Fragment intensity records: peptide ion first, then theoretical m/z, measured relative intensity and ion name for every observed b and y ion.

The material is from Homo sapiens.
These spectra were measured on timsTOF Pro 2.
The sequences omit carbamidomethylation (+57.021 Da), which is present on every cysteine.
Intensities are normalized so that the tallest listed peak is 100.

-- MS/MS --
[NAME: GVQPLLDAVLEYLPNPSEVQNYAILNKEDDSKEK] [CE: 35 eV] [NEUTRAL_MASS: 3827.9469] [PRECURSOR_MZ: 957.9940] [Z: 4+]
(285.156, 100) = b3
(794.441, 28) = b8
(893.509, 69) = b9
(1104.045, 85) = y19++
(1135.636, 28) = b11
(1161.066, 67) = y20++
(1209.593, 97) = y21++
(1298.699, 72) = b12
(1411.783, 54) = b13
(1412.188, 28) = y24++

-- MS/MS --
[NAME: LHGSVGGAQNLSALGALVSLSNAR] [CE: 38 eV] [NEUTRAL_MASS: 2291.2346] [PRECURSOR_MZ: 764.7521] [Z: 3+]
(246.156, 29) = y2
(251.150, 13) = b2
(360.199, 26) = y3
(395.204, 5) = b4
(404.209, 24) = b9++
(447.231, 60) = y4
(461.230, 47) = b10++
(494.272, 5) = b5
(517.773, 38) = b11++
(551.294, 24) = b6
(560.315, 22) = y5
(561.289, 14) = b12++
(596.807, 24) = b13++
(608.315, 22) = b7
(629.859, 25) = y13++
(647.347, 23) = y6
(653.349, 5) = b14++
(679.352, 21) = b8
(681.860, 5) = b15++
(717.378, 5) = b16++
(746.416, 54) = y7
(807.411, 26) = b9
(859.500, 31) = y8
(921.454, 31) = b10
(930.537, 18) = y9
(987.558, 100) = y10
(1034.538, 10) = b11
(1100.642, 10) = y11
(1121.570, 5) = b12
(1171.679, 22) = y12
(1192.607, 21) = b13
(1258.711, 24) = y13
(1305.691, 11) = b14
(1433.750, 17) = b16

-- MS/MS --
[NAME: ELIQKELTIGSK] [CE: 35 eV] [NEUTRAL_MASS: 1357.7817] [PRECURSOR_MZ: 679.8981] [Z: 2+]
(243.134, 39) = b2
(291.166, 27) = y3
(356.218, 14) = b3
(404.250, 21) = y4
(484.277, 29) = b4
(505.298, 48) = y5
(612.372, 10) = b5
(618.382, 82) = y6
(741.414, 10) = b6
(747.425, 23) = y7
(854.498, 44) = b7
(875.520, 100) = y8
(955.546, 41) = b8
(1003.578, 61) = y9
(1068.630, 21) = b9
(1116.662, 56) = y10
(1212.683, 47) = b11

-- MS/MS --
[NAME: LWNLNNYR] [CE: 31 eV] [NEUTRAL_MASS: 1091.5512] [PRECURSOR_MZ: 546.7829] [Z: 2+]
(300.171, 39) = b2
(338.182, 16) = y2
(414.214, 19) = b3
(452.225, 84) = y3
(566.268, 73) = y4
(679.352, 44) = y5
(793.395, 100) = y6
(979.474, 61) = y7

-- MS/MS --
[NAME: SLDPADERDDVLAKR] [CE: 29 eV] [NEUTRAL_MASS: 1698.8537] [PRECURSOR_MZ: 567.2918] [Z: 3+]
(316.150, 34) = b3
(374.251, 16) = y3
(413.203, 21) = b4
(486.783, 33) = y8++
(487.335, 13) = y4
(551.304, 41) = y9++
(586.404, 26) = y5
(599.267, 12) = b6
(607.270, 22) = b11++
(608.818, 31) = y10++
(644.336, 34) = y11++
(692.863, 100) = y12++
(750.376, 20) = y13++
(816.457, 19) = y7
(1101.601, 17) = y9

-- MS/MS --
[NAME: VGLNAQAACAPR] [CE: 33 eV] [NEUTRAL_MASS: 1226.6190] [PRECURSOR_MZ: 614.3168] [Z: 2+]
(270.181, 16) = b3
(272.172, 11) = y2
(343.209, 30) = y3
(384.224, 23) = b4
(455.261, 21) = b5
(503.239, 40) = y4
(574.277, 74) = y5
(583.320, 31) = b6
(645.314, 100) = y6
(773.372, 60) = y7
(844.409, 35) = y8
(885.425, 11) = b9
(958.452, 16) = y9
(1071.536, 28) = y10
(1128.558, 18) = y11

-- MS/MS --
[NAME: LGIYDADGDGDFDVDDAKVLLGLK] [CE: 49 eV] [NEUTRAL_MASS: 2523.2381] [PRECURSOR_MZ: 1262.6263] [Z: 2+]
(543.386, 94) = y5
(642.455, 20) = y6
(748.351, 100) = b7
(841.587, 72) = y8
(920.400, 88) = b9
(1432.805, 70) = y13
(1683.666, 42) = b16